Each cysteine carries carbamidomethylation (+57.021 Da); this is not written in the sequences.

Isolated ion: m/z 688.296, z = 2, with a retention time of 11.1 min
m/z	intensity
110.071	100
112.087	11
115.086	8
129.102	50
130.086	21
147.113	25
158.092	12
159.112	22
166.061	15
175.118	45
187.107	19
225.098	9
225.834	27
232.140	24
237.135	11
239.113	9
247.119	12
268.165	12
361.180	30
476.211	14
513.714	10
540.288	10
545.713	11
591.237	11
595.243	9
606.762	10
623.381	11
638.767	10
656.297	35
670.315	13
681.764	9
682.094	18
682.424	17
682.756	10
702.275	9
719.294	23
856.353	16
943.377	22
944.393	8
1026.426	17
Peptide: VSVM(+15.99)SHQDDEGR - 99%
Modified residues: oxidation on M4 | From protein: Protein polybromo-1 (PBRM1, Q86U86) | Location: 787-798 | Species: Homo sapiens | Observed mass: 1374.577 Da | Peptide ends: one end was not made by the enzyme | Order taken from the database: none
Fragment ions: immonium H (110.07); immonium R-NH3 (112.09); y1-NH3 (158.09); a2 (159.11); y1 (175.12); b2 (187.11); internal SH (225.10); y2 (232.14); b3-H2O (268.17); y3 (361.18); y4 (476.21); y9-CH4SO++ (513.71); y9++ (545.71); y5 (591.24); y10++ (595.24); y11-CH4SO++ (606.76); y11++ (638.77); precursor-CH4SO++ (656.30); y6-NH3 (702.28); y6 (719.29); y7 (856.35); y8 (943.38); y9-CH4SO (1026.43)

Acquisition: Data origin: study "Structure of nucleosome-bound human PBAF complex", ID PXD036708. The biological source of the sample is Homo sapiens. Proteins were subjected to digestion with trypsin. Recorded with HCD fragmentation (instrument: Q Exactive).